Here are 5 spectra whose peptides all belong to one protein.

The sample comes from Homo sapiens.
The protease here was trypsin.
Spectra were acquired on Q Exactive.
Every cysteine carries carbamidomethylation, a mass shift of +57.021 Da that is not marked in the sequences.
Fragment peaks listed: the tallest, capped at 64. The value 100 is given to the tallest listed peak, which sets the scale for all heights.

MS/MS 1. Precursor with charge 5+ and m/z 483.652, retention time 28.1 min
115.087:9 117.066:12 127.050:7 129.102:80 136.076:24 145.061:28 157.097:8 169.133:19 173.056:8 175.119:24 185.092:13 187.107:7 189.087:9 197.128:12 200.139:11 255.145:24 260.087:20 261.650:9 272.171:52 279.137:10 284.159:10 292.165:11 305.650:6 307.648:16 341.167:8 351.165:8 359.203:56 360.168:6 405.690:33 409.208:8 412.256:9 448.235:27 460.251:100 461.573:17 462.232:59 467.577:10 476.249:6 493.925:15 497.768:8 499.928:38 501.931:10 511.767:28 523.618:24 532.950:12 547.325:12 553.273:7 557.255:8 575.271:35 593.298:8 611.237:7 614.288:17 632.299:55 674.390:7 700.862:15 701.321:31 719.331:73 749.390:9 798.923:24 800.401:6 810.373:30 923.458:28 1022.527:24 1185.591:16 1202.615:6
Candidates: {"AKTDHGAEIVYKSPVVSGDTSPR": "very strong"}
Labelled peaks:
460.251,y4
719.331,y7
462.232,b9++
359.203,y3
632.299,y6
272.171,y2
499.928,b14+++
405.690,b8++
701.321,y7-H2O
810.373,b8
511.767,b10++
923.458,b9
145.061,int(SG)
255.145,y2-NH3
1022.527,b10
798.923,b15++
136.076,immonium Y
175.119,y1
260.087,int(SGD)
169.133,int(PV-CO)
614.288,y6-H2O
307.648,y6-H2O++
1185.591,b11
700.862,b13++
185.092,int(SP)
532.950,b15+++
117.066,int(SG-CO)
197.128,int(PV)
292.165,int(YK)
200.139,b2
284.159,b3-NH3
467.577,b13+++
279.137,y5-H2O++
412.256,int(KSPV)
749.390,b14++
189.087,int(TS)
593.298,b11++
173.056,int(GD)
341.167,b7++
157.097,int(SP-CO)
351.165,y7-H2O++
127.050,int(SG-H2O)
553.273,b5
187.107,int(VS)
305.650,b6++
476.249,int(YKSP)
360.168,y7++

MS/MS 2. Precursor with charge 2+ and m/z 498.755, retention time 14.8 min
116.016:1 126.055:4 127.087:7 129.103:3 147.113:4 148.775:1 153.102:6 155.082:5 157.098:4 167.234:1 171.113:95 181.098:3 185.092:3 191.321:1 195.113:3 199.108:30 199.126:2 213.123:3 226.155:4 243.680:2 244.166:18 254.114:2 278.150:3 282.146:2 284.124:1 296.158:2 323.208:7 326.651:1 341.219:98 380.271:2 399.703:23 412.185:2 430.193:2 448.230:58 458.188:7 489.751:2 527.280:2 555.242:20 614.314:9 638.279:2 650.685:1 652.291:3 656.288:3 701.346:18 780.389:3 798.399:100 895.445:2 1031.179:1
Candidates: {"TPPSSGEPPK": "very strong"}
Labelled peaks:
798.399,y8
341.219,y3
171.113,a2
448.230,y9++
199.108,b2
399.703,y8++
555.242,int(PPSSGE)
244.166,y2
701.346,y7
614.314,y6
458.188,int(PSSGE)
323.208,y3-H2O
147.113,y1
157.098,int(PS-CO)
226.155,y2-H2O
656.288,b7
195.113,int(PP)
129.103,y1-H2O
780.389,y8-H2O
185.092,int(PS)
181.098,b2-H2O
278.150,b3-H2O
527.280,y5
489.751,precursor-H2O++
282.146,int(PPS)
895.445,y9
638.279,b7-H2O
296.158,b3
284.124,int(GEP)

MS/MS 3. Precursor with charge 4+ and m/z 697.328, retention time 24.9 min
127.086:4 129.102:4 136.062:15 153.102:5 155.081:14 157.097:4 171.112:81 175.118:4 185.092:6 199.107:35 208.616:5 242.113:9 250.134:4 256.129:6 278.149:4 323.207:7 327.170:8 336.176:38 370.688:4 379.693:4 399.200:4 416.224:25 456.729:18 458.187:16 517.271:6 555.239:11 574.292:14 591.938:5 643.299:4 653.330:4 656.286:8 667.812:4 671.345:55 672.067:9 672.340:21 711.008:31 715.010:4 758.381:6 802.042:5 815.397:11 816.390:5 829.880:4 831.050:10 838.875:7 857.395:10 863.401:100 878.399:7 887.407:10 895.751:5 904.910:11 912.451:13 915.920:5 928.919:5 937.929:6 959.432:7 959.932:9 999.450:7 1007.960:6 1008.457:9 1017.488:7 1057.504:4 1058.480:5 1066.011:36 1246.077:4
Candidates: {"TPPSSGEPPKSGDRSGYSSPGSPGTPGSR": "very strong"}
Labelled peaks:
863.401,y27+++
171.112,a2
671.345,y7
336.176,y7++
1066.011,y22++
199.107,b2
711.008,y22+++
416.224,y4
456.729,y10++
458.187,int(PSSGE)
155.081,int(PG)
574.292,y6
912.451,y10
904.910,y19++
815.397,y9
555.239,int(PPSSGE)
831.050,y26+++
242.113,int(SPG)
672.067,y28++++
327.170,y7-H2O++
656.286,b7
1017.488,y21++
323.207,int(PPK)
517.271,y5
937.929,b19++
256.129,int(PGT)
758.381,y8
185.092,int(PS)
895.751,y28+++
802.042,y25+++
208.616,y4++
928.919,b19-H2O++
1058.480,b22++
127.086,int(PG-CO)
1246.077,y26++
175.118,y1
379.693,y8++
250.134,y5-H2O++
157.097,int(PS-CO)
1057.504,y22-NH3++
399.200,y4-NH3
370.688,y8-H2O++
653.330,y7-H2O
278.149,b3-H2O

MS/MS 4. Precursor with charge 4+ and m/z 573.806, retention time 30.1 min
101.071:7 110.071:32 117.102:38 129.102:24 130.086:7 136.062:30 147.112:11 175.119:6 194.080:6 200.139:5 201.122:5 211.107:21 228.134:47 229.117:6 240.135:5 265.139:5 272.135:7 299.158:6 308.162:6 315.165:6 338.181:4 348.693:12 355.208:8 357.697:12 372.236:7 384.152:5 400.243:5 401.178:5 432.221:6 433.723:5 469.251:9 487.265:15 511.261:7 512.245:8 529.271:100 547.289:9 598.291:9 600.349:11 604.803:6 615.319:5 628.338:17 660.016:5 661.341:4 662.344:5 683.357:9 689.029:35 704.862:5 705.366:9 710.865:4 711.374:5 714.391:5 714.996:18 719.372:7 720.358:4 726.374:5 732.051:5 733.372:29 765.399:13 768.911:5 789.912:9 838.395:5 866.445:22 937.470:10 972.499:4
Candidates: {"DRVQSKIGSLDNITHVPGGGNK": "very strong"}
Labelled peaks:
529.271,y6
228.134,int(VQ)
110.071,immonium H
733.372,y15++
129.102,y1-H2O
866.445,y9
628.338,y7
765.399,y8
348.693,b6-H2O++
357.697,b6++
147.112,y1
547.289,y11++
789.912,y16++
705.366,b13-NH3++
512.245,y6-NH3
130.086,y1-NH3
272.135,b2
101.071,immonium Q
604.803,y12++
315.165,int(VQS)
432.221,y5
229.117,int(LD)
714.391,b6
704.862,y14++
200.139,int(VQ-CO)
265.139,y6++
201.122,int(SL)
433.723,y9++
338.181,int(THV)
661.341,y13++

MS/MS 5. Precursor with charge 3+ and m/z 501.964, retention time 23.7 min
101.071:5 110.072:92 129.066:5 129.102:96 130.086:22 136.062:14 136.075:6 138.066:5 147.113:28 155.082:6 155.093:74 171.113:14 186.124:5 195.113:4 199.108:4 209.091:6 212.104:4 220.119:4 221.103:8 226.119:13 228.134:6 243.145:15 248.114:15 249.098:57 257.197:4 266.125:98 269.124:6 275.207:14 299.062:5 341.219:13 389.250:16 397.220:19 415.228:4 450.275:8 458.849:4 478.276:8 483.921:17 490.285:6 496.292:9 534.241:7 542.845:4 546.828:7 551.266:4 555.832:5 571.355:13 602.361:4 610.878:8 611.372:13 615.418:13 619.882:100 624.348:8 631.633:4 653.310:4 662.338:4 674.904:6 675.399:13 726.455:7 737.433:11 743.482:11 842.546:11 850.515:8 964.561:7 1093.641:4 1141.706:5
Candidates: {"HQPGGGKVQIINKK": "very strong"}
Labelled peaks:
619.882,y12++
266.125,b2
129.102,y1-H2O
110.072,immonium H
249.098,b2-NH3
147.113,y1
130.086,y1-NH3
397.220,int(PGGGK)
389.250,y3
243.145,int(NK)
248.114,b2-H2O
275.207,y2
341.219,int(VQI)
615.418,y5
571.355,y11++
611.372,y12-NH3++
226.119,int(QP)
675.399,y13-NH3++
842.546,y7
743.482,y6
496.292,precursor-NH3+++
534.241,b6
726.455,y6-NH3
155.082,int(PG)
228.134,int(VQ)
269.124,int(PGGG)
186.124,int(GK)
101.071,immonium Q
1141.706,y11
542.845,y10++
212.104,int(PGG)
662.338,b7
257.197,y2-H2O

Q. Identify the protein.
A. Microtubule-associated protein tau (MAPT, P10636).

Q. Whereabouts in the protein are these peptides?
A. TPPSSGEPPK (498-507), TPPSSGEPPKSGDRSGYSSPGSPGTPGSR (498-526), HQPGGGKVQIINKK (585-598), DRVQSKIGSLDNITHVPGGGNK (665-686), AKTDHGAEIVYKSPVVSGDTSPR (701-723).

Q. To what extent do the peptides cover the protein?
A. The coverage comes to 88 of 758 residues, or 12%.